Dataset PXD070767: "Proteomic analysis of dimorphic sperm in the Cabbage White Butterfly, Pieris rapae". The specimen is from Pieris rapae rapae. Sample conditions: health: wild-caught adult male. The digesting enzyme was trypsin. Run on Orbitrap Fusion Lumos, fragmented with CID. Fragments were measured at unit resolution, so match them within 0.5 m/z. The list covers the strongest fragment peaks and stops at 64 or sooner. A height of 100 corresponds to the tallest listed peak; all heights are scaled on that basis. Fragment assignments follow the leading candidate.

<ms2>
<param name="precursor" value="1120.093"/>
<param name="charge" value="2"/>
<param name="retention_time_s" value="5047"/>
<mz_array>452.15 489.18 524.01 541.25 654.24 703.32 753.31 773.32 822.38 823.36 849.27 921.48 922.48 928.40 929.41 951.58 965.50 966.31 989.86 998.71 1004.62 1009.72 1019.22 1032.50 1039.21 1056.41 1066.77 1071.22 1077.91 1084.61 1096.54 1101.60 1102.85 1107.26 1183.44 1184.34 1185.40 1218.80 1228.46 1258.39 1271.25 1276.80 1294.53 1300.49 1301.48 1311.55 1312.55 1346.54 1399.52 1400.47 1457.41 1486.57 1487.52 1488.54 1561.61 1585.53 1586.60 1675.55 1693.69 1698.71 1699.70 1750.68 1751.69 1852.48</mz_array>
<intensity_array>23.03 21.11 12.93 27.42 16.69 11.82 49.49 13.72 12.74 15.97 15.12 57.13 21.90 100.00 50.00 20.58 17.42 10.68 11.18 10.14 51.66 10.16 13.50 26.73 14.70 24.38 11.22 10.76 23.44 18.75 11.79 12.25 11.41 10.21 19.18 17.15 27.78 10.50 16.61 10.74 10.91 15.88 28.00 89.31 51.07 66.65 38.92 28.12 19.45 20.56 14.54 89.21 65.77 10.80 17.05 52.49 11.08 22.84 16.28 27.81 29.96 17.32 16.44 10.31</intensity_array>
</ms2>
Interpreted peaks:
489.18  y5
703.32  y7 +DV
928.40  y9 +PQ
1056.41  y10 +Q
1185.40  y11 +E
1300.49  y12 +D
1399.52  y13 +V
1486.57  y14 +S
1585.53  y15 +V
1698.71  y16 +I
1004.62  y19^2+ +PLV
541.25  b5
654.24  b6 +I
753.31  b7 +V
1183.44  b11
1311.55  b12 +Q
1750.68  b16
822.38  b8-H2O
823.36  b8-NH3
921.48  b9-H2O
1294.53  b12-NH3
922.48  b9-H2O iso1
929.41  y9 iso1
1184.34  b11 iso1
1301.48  y12 iso1
1312.55  b12 iso1
1400.47  y13 iso1
1487.52  y14 iso1
1586.60  y15 iso1
1699.70  y16 iso1
1751.69  b16 iso1
Interpretation: (+57.02)-SSPLVIVSVDEQPQDVTALGK, probability 0.65
Observed mass: 2238.171 Da